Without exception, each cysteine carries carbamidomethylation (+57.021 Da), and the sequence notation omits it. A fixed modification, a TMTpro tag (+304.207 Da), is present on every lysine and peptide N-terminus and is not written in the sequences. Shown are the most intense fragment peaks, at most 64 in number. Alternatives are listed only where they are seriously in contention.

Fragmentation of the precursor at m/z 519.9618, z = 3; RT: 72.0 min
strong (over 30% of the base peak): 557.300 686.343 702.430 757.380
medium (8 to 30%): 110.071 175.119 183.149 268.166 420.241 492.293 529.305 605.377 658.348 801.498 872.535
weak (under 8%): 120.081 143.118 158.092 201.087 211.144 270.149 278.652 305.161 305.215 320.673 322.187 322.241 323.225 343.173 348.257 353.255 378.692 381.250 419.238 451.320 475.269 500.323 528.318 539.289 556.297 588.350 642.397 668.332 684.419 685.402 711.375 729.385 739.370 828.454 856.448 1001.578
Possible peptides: {"DHEAVPLGIFR": 0.99}
Chemical formula: C65[13C]7H113N17[15N]2O19; Monoisotopic mass: 1556.8636 Da; Mass error: +0.0 ppm; Matched intensity: 94%; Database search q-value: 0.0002; Taxon: Rattus norvegicus; Precursor neutral mass: 1556.864 Da; Order not shown by the fragments: G8-I9
Fragment matches: {"702.430": "y6", "686.343": "b3", "557.300": "b2", "757.380": "b4", "420.241": "b1", "658.348": "a3", "110.071": "Imm-H", "529.305": "a2", "492.293": "y4", "605.377": "y5", "872.535": "y8", "183.149": "int PL-CO", "801.498": "y7", "175.119": "y1", "268.166": "int AVP", "685.402": "y6-NH3", "305.161": "y2-NH3", "856.448": "b5", "729.385": "a4", "828.454": "a5", "120.081": "Imm-F", "739.370": "b4-H2O", "668.332": "b3-H2O", "381.250": "int AVPL", "1001.578": "y9", "211.144": "int PL", "322.187": "y2", "305.215": "intact tag", "158.092": "y1-NH3", "270.149": "b2-H2O++", "475.269": "y4-NH3", "539.289": "b2-H2O", "201.087": "int EA", "588.350": "y5-NH3", "528.318": "int PLGIF"}

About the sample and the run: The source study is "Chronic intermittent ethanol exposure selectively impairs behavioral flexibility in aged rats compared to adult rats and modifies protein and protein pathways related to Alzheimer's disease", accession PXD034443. Sample species: Rattus norvegicus. Experimental condition: material: hippocampus; time: young adult (8 weeks old at start); tmt mix: ethanol gavage and water gavage rats; fraction: 2. The digest was prepared with trypsin. The instrument in this experiment was Q Exactive HF.